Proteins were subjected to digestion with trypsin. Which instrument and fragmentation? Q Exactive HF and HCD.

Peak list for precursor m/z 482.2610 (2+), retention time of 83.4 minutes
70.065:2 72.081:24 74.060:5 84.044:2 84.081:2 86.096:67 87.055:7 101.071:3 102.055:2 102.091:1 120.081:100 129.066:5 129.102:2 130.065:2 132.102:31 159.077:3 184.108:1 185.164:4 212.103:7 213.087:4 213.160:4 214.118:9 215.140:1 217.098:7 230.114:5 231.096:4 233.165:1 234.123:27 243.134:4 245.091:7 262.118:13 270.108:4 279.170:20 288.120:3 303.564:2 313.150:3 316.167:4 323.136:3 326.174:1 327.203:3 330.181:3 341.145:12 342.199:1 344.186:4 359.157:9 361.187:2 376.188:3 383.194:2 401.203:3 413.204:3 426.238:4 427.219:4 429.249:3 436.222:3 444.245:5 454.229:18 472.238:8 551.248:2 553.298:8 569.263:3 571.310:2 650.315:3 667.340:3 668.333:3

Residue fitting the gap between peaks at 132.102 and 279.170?
The distance between the peaks is 147.068, which fits the residue mass of phenylalanine (F), 147.068.

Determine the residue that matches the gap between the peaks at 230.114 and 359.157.
It works out to 129.043, which fits glutamate (E) (residue mass 129.043).

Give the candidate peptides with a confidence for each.
AGTELVNFL (confident, 99%)

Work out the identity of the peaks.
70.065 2 n/a
72.081 24 V immonium
74.060 5 T immonium
84.044 2 E-H2O immonium
84.081 2 n/a
86.096 67 L/I immonium
87.055 7 N immonium
101.071 3 a2
102.055 2 E immonium
102.091 1 n/a
120.081 100 F immonium
129.066 5 b2
129.102 2 n/a
130.065 2 n/a
132.102 31 y1
159.077 3 int(GT)
184.108 1 n/a
185.164 4 int(LV-CO)
212.103 7 b3-H2O
213.087 4 int(TE-H2O)
213.160 4 int(LV)
214.118 9 int(VN)
215.140 1 int(EL-CO)
217.098 7 n/a
230.114 5 b3
231.096 4 int(TE)
233.165 1 n/a
234.123 27 int(NF-CO)
243.134 4 int(EL)
245.091 7 n/a
262.118 13 int(NF)
270.108 4 int(GTE-H2O)
279.170 20 y2
288.120 3 int(GTE)
303.564 2 n/a
313.150 3 n/a
316.167 4 n/a
323.136 3 n/a
326.174 1 n/a
327.203 3 int(LVN)
330.181 3 n/a
341.145 12 b4-H2O
342.199 1 n/a
344.186 4 n/a
359.157 9 b4
361.187 2 int(VNF)
376.188 3 y3-NH3
383.194 2 n/a
401.203 3 int(GTEL)
413.204 3 n/a
426.238 4 n/a
427.219 4 n/a
429.249 3 n/a
436.222 3 n/a
444.245 5 a5
454.229 18 b5-H2O
472.238 8 b5
551.248 2 n/a
553.298 8 b6-H2O
569.263 3 n/a
571.310 2 b6
650.315 3 n/a
667.340 3 b7-H2O
668.333 3 n/a